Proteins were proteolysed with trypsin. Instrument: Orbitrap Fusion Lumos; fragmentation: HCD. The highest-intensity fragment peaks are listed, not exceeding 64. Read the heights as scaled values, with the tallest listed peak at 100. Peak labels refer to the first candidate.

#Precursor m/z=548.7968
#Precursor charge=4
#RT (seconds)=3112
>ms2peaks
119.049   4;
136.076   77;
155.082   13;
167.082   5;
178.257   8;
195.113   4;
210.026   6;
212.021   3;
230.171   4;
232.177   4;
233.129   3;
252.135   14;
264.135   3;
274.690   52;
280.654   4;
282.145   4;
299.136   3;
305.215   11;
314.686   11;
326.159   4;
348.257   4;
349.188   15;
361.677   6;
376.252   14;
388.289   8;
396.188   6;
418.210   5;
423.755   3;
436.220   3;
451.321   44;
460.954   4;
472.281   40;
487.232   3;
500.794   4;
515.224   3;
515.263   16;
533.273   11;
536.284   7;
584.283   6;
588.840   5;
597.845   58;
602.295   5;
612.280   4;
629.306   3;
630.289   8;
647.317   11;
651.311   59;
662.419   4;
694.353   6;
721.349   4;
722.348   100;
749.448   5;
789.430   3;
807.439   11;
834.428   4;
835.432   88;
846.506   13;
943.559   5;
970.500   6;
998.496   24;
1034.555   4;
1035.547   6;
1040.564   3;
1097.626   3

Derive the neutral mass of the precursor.
The expression (m/z − 1.00728) × 4 evaluates to 2191.158 Da.

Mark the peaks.
* 722.348 = b4
* 835.432 = b5
* 136.076 = Imm-Y
* 651.311 = b3
* 597.845 = y9^2
* 274.690 = y2^2
* 451.321 = y1
* 472.281 = y6^2
* 998.496 = b6
* 349.188 = PPGP internal
* 376.252 = b1
* 252.135 = PPG internal
* 155.082 = PG internal
* 846.506 = y5
* 305.215 = tag ion
* 807.439 = a5
* 533.273 = PPGPPS internal
* 536.284 = b2
* 970.500 = a6
* 396.188 = PPSN internal
* 694.353 = a4
* 749.448 = y4
* 943.559 = y6
* 588.840 = y9-H2O^2
* 662.419 = y3
* 500.794 = y7^2
* 282.145 = PPS internal
* 195.113 = PP internal
* 348.257 = a1
* 264.135 = PPS-H2O internal
* 423.755 = y5^2
* 436.220 = PGPPS internal
* 1097.626 = y8
* 299.136 = PSN internal

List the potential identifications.
* (tmtpro)-AC(cam)DALYPPGPPSNPK(tmtpro) | near certain

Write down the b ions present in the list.
b1, b2, b3, b4, b5 and b6.